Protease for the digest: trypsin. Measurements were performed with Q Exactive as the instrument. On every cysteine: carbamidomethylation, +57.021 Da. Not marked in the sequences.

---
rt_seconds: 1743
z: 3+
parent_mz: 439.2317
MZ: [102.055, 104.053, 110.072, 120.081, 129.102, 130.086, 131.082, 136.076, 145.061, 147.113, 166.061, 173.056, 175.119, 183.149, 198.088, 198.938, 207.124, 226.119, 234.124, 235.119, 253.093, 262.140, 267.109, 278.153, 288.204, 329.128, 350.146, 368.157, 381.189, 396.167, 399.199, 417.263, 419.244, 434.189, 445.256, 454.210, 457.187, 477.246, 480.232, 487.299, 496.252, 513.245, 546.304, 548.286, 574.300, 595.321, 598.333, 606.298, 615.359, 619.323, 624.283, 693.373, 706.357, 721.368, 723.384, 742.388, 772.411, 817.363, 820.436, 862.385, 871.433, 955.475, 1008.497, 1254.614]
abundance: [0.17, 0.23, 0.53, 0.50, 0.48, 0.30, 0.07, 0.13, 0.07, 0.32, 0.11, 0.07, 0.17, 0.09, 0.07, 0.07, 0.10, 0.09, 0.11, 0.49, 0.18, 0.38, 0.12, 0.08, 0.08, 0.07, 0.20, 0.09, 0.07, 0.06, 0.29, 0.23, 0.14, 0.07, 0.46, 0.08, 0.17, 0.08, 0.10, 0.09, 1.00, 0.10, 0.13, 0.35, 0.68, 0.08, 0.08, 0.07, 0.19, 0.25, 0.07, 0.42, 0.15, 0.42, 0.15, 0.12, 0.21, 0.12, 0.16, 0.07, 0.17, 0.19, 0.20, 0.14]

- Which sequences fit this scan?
  1) PPLHEFVPHDK, high

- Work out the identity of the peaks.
  Imm-E 102.055; Imm-H 110.072; Imm-F 120.081; y1-H2O 129.102; y1-NH3 130.086; y1 147.113; internal PH-CO 207.124; internal PH 235.119; internal HD 253.093; y2 262.140; internal HE 267.109; internal PHD 350.146; y3-H2O 381.189; y3 399.199; a4 417.263; b4 445.256; internal PLHE 477.246; y4 496.252; internal HEFV 513.245; a5 546.304; b5 574.300; y5 595.321; a6 693.373; b6 721.368; internal PLHEFV 723.384; y6 742.388; b7 820.436; y7 871.433; y8 1008.497

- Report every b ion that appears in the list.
  b4, b5, b6 and b7.

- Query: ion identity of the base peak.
  Identity of m/z 496.252: y4 - the last 4 residues (PHDK), charge 1+.

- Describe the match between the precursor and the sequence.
  m/z (calc) = 439.2313; error = +0.9 ppm.